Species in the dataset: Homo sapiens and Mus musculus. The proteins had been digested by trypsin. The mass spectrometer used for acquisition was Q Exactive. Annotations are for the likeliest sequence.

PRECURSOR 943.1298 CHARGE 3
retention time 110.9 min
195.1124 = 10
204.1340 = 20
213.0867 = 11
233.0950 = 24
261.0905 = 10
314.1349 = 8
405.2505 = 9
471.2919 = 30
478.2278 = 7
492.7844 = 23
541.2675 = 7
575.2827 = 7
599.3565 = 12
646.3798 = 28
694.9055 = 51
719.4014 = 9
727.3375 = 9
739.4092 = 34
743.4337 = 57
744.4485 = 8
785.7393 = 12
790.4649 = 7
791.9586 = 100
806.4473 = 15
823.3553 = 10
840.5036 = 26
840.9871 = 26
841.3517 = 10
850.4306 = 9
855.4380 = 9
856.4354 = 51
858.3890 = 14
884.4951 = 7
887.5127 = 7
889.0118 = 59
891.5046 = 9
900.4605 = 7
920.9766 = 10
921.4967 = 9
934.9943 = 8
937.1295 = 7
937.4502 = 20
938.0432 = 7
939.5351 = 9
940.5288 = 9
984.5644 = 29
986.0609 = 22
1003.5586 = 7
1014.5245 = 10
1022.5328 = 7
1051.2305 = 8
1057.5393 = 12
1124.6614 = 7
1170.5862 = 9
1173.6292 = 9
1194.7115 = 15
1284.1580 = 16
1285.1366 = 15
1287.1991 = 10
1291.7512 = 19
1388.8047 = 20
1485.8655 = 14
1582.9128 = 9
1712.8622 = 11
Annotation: 856.44 -> y25 3+, 471.29 -> y5, 233.10 -> a2, 937.45 -> parent-NH3 3+, 204.13 -> y2, 1284.16 -> y25 2+, 806.45 -> y8, 1057.54 -> y10, 1712.86 -> y17, 920.98 -> y18 2+, 261.09 -> b2, 719.40 -> y7, 937.13 -> parent-H2O 3+
ID: EMPDTGGLWKPASSAEINHSFTPGLGK 90%
Precursor mass error: +1.0 ppm
Share of listed intensity explained: 22%
Backbone bonds with an ion: 8 of 26
Protein's organism: Homo sapiens
Measured neutral mass: 2826.368 Da
Apparently also in the isolation window: VNQSENSVPPPPPPPPPLPPPPPNPIR, charge 3, m/z 943.51; its peaks: 858.39 -> b8, 887.51 -> y8, 984.56 -> y9, 1291.75 -> y12, 1388.80 -> y13, 1485.87 -> y14, 1582.91 -> y15